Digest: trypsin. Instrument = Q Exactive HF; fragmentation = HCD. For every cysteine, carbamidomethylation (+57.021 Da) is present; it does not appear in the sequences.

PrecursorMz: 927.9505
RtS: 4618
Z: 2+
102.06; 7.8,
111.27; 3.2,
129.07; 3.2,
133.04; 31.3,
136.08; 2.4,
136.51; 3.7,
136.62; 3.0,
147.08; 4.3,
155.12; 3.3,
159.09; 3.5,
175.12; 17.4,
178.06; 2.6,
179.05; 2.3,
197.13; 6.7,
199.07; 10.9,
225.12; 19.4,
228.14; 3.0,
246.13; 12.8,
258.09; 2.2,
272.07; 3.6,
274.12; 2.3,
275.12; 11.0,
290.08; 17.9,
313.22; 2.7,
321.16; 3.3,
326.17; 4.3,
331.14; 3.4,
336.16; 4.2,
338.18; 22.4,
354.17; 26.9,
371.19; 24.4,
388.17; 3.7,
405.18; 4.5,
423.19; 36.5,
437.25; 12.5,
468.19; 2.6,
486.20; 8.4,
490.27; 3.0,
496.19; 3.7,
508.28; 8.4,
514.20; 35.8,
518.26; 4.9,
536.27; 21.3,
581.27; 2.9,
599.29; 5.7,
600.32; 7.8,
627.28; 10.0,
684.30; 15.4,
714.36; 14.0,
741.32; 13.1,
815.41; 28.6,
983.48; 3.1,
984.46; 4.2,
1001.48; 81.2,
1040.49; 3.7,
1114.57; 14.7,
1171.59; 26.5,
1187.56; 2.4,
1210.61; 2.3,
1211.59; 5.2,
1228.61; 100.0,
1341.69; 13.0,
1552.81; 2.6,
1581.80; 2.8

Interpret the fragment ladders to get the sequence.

The uncharged mass of the precursor at m/z 927.9505 (2+) is 1853.886 Da.

Starting from water plus a proton (19.018), the y series reads from the C-terminus:
y1 175.12: +156.10 = R
y2 338.18: +163.06 = Y
y3 437.25: +99.07 = V
y4 600.32: +163.07 = Y
y5 714.36: +114.04 = N
y6 815.41: +101.05 = T
y7 1001.48: +186.07 = W
y8 1114.57: +113.09 = L/I
y9 1171.59: +57.02 = G
y10 1228.61: +57.02 = G
y11 1341.69: +113.08 = L/I
Between the last y ion and the whole peptide (MH+): 513.20 = a gap, not read here

b series, read from the N-terminus, beginning at a proton (1.007):
b? 225.12: +224.11 = a gap, not read here
b? 354.17: +129.05 = E
b? 514.20: +160.03 = C(+57.02)
b? 627.28: +113.08 = L/I
b? 684.30: +57.02 = G
b? 741.32: +57.02 = G
b? 1040.49: +299.17 = tentatively L/I + W, order unknown

From these steps alone: {224.11}ECLGGLWTNYVYR. Leu and Ile weigh the same, so both are written L.

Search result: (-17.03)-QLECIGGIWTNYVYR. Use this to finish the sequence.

(-17.03)-QL weighs 224.116, for the gap of 224.11.
Total: 1853.877 Da calculated, 1853.886 Da from the precursor.

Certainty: 0.99
Annotated peaks:
102.06,imm(E)
133.04,imm(C(cam))
136.08,imm(Y)
159.09,imm(W)
175.12,y1
197.13,a2
225.12,b2
228.14,internal IGG
246.13,internal CI-CO
272.07,internal EC-H2O
274.12,internal CI
290.08,internal EC
321.16,y2-NH3
326.17,a3
331.14,internal CIG
336.16,b3-H2O
338.18,y2
354.17,b3
388.17,internal CIGG
437.25,y3
486.20,a4
496.19,b4-H2O
514.20,b4
599.29,a5
600.32,y4
627.28,b5
684.30,b6
714.36,y5
741.32,b7
815.41,y6
983.48,y7-H2O
984.46,y7-NH3
1001.48,y7
1040.49,b9
1114.57,y8
1171.59,y9
1210.61,y10-H2O
1211.59,y10-NH3
1228.61,y10
1341.69,y11